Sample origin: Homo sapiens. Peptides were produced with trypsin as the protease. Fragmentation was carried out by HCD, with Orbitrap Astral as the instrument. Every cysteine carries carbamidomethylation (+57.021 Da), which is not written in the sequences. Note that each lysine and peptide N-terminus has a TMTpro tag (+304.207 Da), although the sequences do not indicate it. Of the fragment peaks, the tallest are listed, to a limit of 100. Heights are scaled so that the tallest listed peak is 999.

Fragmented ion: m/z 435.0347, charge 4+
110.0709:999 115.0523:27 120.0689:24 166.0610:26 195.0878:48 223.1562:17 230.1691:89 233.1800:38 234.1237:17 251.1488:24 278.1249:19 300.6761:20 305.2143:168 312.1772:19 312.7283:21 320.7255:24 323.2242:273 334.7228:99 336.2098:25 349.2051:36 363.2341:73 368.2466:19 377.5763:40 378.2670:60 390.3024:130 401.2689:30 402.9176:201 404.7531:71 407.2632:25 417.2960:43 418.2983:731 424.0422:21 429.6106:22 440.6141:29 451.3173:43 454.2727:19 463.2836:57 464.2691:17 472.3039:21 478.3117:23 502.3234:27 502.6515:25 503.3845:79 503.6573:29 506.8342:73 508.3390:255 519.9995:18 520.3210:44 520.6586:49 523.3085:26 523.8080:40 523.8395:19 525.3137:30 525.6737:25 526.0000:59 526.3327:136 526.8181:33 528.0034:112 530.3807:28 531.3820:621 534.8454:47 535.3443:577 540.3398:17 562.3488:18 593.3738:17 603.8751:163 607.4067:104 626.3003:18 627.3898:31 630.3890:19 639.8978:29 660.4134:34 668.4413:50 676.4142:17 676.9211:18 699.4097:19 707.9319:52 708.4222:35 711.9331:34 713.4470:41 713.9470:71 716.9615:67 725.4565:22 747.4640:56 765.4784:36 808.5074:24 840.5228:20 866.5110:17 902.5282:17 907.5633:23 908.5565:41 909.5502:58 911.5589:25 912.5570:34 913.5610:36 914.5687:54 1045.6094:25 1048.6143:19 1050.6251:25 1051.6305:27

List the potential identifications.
{"LLHEKGK": 0.85}

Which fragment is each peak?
[(110.07, "imm(H)"), (223.16, "internal LH-CO"), (251.15, "internal LH"), (305.21, "tag ion"), (334.72, "b3²⁺"), (390.30, "a1"), (402.92, "y5³⁺"), (418.30, "b1"), (429.61, "b6³⁺"), (440.61, "y6³⁺"), (451.32, "y1"), (503.38, "a2"), (508.34, "y2"), (526.33, "y4-H2O²⁺"), (531.38, "b2"), (535.34, "y4²⁺"), (562.35, "internal EK"), (603.88, "y5²⁺"), (660.41, "y6²⁺"), (668.44, "b3"), (699.41, "internal HEK")]

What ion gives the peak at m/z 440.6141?
The ion y6³⁺ gives the peak at m/z 440.6141; it corresponds to the last 6 residues (LHEKGK), charge 3+.

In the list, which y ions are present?
y1, y2, y4, y5 and y6.